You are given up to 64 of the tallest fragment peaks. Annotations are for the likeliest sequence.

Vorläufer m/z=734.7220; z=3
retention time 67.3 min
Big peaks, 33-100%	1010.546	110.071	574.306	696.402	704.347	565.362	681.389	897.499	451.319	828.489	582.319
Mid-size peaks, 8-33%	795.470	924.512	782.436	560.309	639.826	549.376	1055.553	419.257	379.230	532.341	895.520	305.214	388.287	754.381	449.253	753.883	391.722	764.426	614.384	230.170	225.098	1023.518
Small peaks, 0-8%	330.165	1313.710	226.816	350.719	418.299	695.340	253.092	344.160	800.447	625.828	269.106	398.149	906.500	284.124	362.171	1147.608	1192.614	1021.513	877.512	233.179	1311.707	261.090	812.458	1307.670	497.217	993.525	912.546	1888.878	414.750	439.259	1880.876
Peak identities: y1+ at 451.319; y2+ at 565.362; y3+ at 696.402; y4+ at 795.470; y5+ at 924.512; y6+ at 1055.553; y7+ at 1192.614; b1+ at 419.257; b2+ at 582.319; b3+ at 681.389; b4+ at 782.436; b5+ at 895.520; b6+ at 1010.546; b7+ at 1147.608; b7++ at 574.306; b8++ at 639.826; b9++ at 704.347; b10++ at 753.883; y5-H2O+ at 906.500; b4-H2O+ at 764.426; b5-H2O+ at 877.512; b6-NH3+ at 993.525; b9-H2O++ at 695.340; DH-CO internal at 225.098; DH internal at 253.092; ME internal at 261.090; HM internal at 269.106; TLD internal at 330.165; HME internal at 398.149; LDHM internal at 497.217; immonium H at 110.071; whole tag at 305.214; b10++ M+1 at 754.381
ID: [TMTpro]-NYVTLDHMEVMNK[TMTpro], 0.99
Modified residues: a TMTpro tag on the N-terminus and a TMTpro tag on K13 | Theoretical neutral mass: 2201.1470 Da | Error: -1.3 ppm | Bonds covered: 12 of 12 | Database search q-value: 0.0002 | Protein: Molybdopterin oxidoreductase (Bd1609, Q6MML8) | Residues whose order the peaks leave open: none

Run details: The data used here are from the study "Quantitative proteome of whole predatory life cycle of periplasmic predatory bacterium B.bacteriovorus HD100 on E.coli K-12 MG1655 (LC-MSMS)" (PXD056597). Sample: Bdellovibrio bacteriovorus HD100. The sample: strain: HD100 and K-12 MG1655; material: cell pellet; genotype: wild type; medium: Ca/HEPES buffer. The protease used was trypsin. Measurements were performed with Orbitrap Fusion Lumos as the instrument.